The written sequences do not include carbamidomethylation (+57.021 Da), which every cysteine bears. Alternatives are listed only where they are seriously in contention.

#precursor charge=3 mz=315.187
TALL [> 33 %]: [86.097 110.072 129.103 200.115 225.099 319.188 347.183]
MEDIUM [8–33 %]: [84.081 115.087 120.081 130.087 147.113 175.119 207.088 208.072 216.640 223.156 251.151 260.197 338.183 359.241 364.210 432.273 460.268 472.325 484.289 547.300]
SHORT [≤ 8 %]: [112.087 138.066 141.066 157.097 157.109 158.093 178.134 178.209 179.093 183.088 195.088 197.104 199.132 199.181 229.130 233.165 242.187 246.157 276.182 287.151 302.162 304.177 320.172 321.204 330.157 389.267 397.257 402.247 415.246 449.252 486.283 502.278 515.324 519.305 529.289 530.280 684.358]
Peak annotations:
mz,ion
84.08,immonium K-NH3
86.10,immonium L/I
110.07,immonium H
112.09,immonium R-NH3
120.08,immonium F
129.10,y1-H2O
130.09,y1-NH3
147.11,y1
199.13,y3 2+
216.64,b3 2+
242.19,y2-H2O
260.20,y2
397.26,y3
415.25,b3-NH3
432.27,b3
519.31,a4
529.29,b4-H2O
547.30,b4
684.36,b5
Call: KFRN(deam)HIK
Posterior probability: 98%
Competing matches: none
Modifications: deamidation on N4 | Theoretical neutral mass: 942.5399 Da | Explained intensity: 43% | Measured neutral mass: 942.539 Da

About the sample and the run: The sample was sourced from Borreliella burgdorferi. Experimental condition: run type: fraction series; strain: B31-5A4; extract: total proteome, high pH reversed-phase fractionation; fraction: fraction 6.